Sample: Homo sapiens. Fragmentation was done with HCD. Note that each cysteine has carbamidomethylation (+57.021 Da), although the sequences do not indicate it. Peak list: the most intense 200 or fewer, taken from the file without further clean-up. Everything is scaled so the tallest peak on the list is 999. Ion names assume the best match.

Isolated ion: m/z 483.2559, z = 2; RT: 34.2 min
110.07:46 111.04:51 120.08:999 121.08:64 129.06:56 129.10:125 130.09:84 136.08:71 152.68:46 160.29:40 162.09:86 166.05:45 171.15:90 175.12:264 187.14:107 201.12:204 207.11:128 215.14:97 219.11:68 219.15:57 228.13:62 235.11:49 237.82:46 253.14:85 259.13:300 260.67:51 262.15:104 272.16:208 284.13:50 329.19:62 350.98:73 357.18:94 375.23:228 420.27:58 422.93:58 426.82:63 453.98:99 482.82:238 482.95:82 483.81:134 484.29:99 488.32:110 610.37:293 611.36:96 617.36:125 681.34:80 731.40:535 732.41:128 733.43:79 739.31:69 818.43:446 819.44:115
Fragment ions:
175.12  y1
262.15  y2
375.23  y3
488.32  y4
617.36  y5
731.40  y6
818.43  y7
235.11  b2
207.11  a2
201.12  internal IS
357.18  internal NEL
120.08  immonium F
121.08  immonium F 13C
732.41  y6 13C
819.44  y7 13C
Peptide candidates:
1. FSNELISR [almost certain]
Molecular formula: C42H68N12O14
Calculated monoisotopic mass: 964.4978 Da
Error: -0.6 ppm
Bonds covered: 7 of 7
Residues the ladder does not order: none